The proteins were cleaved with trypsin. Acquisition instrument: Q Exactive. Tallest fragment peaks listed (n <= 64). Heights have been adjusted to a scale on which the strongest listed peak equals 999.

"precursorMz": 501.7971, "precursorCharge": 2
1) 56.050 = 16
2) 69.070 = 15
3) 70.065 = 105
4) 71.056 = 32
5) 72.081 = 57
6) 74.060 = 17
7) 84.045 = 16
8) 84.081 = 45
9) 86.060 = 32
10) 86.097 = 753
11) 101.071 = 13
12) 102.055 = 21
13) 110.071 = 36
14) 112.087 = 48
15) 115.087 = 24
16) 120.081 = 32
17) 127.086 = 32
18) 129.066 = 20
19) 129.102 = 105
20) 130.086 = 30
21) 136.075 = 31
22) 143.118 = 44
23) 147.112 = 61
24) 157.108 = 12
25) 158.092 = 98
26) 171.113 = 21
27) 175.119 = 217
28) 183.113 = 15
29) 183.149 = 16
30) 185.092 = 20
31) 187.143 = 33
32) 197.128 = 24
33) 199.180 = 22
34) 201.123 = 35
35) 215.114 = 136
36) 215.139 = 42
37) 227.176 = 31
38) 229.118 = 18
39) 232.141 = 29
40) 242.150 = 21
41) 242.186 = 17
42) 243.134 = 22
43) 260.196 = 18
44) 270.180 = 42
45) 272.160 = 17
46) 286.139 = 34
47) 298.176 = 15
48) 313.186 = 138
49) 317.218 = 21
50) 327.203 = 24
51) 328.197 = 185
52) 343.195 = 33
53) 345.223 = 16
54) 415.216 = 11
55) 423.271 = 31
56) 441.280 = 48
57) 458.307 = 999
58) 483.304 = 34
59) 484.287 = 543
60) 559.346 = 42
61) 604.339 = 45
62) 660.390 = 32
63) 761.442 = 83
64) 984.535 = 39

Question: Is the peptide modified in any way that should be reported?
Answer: No reportable modification.

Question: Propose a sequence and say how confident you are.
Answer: AGITTIEAVK - very strong

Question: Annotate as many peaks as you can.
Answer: [(72.081, "imm V"), (74.060, "imm T"), (84.045, "imm E-18"), (84.081, "imm K-17"), (86.097, "imm L/I"), (101.071, "a2"), (102.055, "imm E"), (129.066, "b2"), (129.102, "y1-18"), (130.086, "y1-17"), (147.112, "y1"), (242.150, "b3"), (272.160, "int. GIT"), (317.218, "y3"), (343.195, "b4"), (415.216, "int. TIEA"), (559.346, "y5"), (660.390, "y6"), (761.442, "y7")]

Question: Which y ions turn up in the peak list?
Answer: y1, y3, y5, y6 and y7.

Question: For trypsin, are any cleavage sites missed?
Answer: None were missed.